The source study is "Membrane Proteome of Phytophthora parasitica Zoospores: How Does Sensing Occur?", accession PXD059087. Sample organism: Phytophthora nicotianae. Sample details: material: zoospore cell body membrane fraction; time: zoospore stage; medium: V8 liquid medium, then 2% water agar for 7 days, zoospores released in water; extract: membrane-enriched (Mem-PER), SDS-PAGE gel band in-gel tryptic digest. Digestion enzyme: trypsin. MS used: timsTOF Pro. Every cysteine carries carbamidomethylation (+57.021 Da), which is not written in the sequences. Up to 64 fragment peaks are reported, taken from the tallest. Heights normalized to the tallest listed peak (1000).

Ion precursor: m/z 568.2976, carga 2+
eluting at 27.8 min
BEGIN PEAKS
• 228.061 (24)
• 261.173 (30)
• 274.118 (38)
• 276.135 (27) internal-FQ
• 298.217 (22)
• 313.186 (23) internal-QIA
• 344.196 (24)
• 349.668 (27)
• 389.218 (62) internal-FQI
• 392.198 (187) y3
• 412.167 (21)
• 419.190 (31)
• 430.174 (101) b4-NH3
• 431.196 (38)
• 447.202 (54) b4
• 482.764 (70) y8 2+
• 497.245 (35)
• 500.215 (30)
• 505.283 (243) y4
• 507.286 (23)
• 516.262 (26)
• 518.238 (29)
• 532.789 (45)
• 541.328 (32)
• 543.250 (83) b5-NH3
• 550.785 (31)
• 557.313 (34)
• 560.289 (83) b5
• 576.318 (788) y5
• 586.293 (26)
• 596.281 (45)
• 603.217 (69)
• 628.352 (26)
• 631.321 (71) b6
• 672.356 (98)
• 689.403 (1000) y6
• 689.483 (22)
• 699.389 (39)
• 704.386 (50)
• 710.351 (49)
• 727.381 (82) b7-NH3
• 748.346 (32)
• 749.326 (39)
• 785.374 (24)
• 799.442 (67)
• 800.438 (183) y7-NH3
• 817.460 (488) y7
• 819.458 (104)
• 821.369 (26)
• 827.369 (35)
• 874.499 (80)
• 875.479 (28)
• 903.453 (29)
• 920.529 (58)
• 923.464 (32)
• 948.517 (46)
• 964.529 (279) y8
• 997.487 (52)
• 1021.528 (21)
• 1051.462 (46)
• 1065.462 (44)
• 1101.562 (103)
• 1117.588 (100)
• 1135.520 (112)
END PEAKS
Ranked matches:
- GNFQIALMNK | 0.99
Molecular formula: C50H82N14O14S
Calculated monoisotopic mass: 1134.5856 Da
Share of listed intensity explained: 65%
Bonds covered: 6 of 9
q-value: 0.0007
Observed mass: 1134.581 Da
Residues the ladder does not order: G1-N2, M8-K10